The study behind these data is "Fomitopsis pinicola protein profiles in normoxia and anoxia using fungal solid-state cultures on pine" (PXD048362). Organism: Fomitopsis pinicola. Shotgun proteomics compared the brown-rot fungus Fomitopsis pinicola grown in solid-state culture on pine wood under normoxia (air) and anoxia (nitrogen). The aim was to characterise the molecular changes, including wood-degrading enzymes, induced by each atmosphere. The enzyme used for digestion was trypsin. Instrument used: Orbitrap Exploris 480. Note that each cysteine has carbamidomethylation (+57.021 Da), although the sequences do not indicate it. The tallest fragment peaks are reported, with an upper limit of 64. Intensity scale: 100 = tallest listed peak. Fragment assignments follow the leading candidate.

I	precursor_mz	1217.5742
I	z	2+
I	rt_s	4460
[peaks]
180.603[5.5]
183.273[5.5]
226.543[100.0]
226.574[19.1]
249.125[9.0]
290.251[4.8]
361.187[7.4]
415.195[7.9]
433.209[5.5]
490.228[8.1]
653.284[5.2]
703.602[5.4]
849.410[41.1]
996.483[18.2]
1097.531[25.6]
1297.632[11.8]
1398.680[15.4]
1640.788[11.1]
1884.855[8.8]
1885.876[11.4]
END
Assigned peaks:
  249.13 b2
  361.19 y3
  433.21 b4-H2O
  490.23 y4
  653.28 y5
  849.41 y7
  996.48 y8
  1097.53 y9
  1297.63 y11
  1398.68 y12
  1640.79 y14
  1884.86 y16
Candidates:
- TFTTVEDNQTTVTFPVYEGER (prob. 99%)
Formula: C107H160N26O39
Precursor error: +0.1 ppm
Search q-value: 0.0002
Precursor neutral mass: 2433.134 Da
Residues whose order the peaks leave open: T1-F2, T3-V5, E6-D7, N8-Q9, T11-V12, P15-V16, G19-R21